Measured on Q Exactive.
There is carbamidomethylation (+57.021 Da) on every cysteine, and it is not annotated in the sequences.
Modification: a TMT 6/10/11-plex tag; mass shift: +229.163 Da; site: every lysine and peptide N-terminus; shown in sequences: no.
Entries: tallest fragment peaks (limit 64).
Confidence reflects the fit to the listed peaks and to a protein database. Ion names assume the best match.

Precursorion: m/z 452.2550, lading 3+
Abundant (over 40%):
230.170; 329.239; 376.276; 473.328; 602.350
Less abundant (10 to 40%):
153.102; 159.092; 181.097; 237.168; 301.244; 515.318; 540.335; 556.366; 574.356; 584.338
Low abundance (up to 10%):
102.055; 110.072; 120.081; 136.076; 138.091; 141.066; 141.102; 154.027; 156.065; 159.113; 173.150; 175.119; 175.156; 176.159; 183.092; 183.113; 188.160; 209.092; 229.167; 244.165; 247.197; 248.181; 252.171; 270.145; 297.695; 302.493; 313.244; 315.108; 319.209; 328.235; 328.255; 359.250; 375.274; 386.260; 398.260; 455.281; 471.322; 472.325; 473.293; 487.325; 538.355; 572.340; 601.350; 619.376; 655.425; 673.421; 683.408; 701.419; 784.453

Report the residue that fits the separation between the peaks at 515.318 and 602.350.
The interval measures 87.032 and matches serine (S), residue mass 87.032.

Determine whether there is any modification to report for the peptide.
Yes. The peptide carries the following: phosphorylation on T5.

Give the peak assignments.
159.092 [imm. W]; 230.170 [intact tag]; 237.168 [y2²⁺]; 301.244 [a1]; 329.239 [b1]; 359.250 [y1-NH3]; 376.276 [y1]; 473.328 [y2]; 487.325 [a2]; 515.318 [b2]; 556.366 [y3-H3PO4]; 574.356 [a3]; 584.338 [b3-H2O]; 602.350 [b3]; 673.421 [a4]; 683.408 [b4-H2O]; 701.419 [b4]; 784.453 [b5-H3PO4]

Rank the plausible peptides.
VWSVT[Phospho]PK
Reliability: very strong

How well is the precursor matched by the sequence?
The m/z calculates to 452.2561, so the error is -2.3 ppm.

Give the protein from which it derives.
Transcription initiation factor TFIID subunit 5 (TAF5, Q15542), residues 496 to 502.

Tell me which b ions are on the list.
b1, b2, b3 and b4.

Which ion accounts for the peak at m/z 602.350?
Peak at m/z 602.350, assigned b3: the first 3 residues (VWS), charge 1+.